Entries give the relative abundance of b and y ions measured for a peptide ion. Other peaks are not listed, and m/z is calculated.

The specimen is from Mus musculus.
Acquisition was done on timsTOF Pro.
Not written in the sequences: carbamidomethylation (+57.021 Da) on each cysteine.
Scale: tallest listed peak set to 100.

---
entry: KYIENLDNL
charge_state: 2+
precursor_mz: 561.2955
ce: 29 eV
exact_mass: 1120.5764
msms:
- [405.250, 69, "b3"]
- [474.256, 56, "y4"]
- [534.292, 100, "b4"]
- [588.299, 43, "y5"]
- [648.335, 56, "b5"]
- [717.341, 60, "y6"]
- [761.419, 39, "b6"]
- [876.446, 10, "b7"]
- [990.489, 64, "b8"]
- [993.489, 50, "y8"]

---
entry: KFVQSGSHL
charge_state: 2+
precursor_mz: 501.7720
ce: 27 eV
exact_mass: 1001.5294
msms:
- [356.193, 12, "y3"]
- [413.214, 35, "y4"]
- [500.246, 80, "y5"]
- [503.298, 100, "b4"]
- [590.330, 91, "b5"]
- [628.305, 22, "y6"]
- [727.373, 43, "y7"]
- [734.383, 25, "b7"]
- [871.442, 83, "b8"]
- [874.442, 32, "y8"]

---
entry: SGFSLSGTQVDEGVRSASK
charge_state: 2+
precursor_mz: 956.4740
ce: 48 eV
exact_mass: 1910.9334
msms:
- [379.161, 44, "b4"]
- [392.214, 100, "y4"]
- [548.315, 26, "y5"]
- [579.277, 57, "b6"]
- [636.299, 75, "b7"]
- [647.383, 80, "y6"]
- [704.405, 81, "y7"]
- [833.448, 76, "y8"]
- [948.474, 46, "y9"]
- [964.473, 45, "b10"]
- [1047.543, 45, "y10"]
- [1079.500, 29, "b11"]

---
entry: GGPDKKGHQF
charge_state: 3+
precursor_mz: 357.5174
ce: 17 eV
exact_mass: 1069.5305
msms:
- [327.130, 30, "b4"]
- [372.711, 42, "y6 2+"]
- [389.204, 31, "b8 2+"]
- [430.225, 50, "y7 2+"]
- [453.233, 48, "b9 2+"]
- [455.225, 7, "b5"]
- [478.751, 100, "y8 2+"]
- [488.225, 14, "y4"]
- [507.262, 40, "y9 2+"]
- [583.320, 16, "b6"]
- [616.320, 30, "y5"]
- [640.341, 19, "b7"]
- [744.415, 38, "y6"]
- [859.442, 3, "y7"]

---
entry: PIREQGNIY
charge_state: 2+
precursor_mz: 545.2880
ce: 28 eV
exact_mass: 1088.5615
msms:
- [295.165, 29, "y2"]
- [367.245, 35, "b3"]
- [496.288, 36, "b4"]
- [624.346, 17, "b5"]
- [681.368, 30, "b6"]
- [795.411, 100, "b7"]
- [879.432, 19, "y7"]
- [908.495, 39, "b8"]
- [992.516, 19, "y8"]